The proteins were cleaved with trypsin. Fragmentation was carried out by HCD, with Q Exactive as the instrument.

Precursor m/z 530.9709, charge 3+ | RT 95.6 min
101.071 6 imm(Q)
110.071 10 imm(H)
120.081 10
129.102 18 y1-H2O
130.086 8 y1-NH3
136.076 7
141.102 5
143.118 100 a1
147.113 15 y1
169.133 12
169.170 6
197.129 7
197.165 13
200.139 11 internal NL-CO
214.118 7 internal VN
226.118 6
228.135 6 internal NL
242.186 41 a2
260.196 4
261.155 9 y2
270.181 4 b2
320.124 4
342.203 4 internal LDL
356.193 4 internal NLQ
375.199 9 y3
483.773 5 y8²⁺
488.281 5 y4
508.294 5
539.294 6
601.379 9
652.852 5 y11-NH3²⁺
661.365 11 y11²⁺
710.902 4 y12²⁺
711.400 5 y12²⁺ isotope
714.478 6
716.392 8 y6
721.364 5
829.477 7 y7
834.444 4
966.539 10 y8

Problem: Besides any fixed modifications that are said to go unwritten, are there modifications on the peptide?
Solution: Modified: yes (carbamidomethylation on the N-terminus).

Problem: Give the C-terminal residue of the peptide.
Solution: K = lysine.

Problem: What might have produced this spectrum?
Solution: [Carbamidomethyl]-LVNLQHLDLLNNK, 0.85; something unlisted, 0.15

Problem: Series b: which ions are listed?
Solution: b2.

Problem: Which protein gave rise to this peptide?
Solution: Leucine-rich repeat-containing protein 59 (LRRC59, Q96AG4, Homo sapiens), residues 84 to 96.

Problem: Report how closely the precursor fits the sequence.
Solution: Since the calculated m/z is 530.9703, the error works out to +1.2 ppm.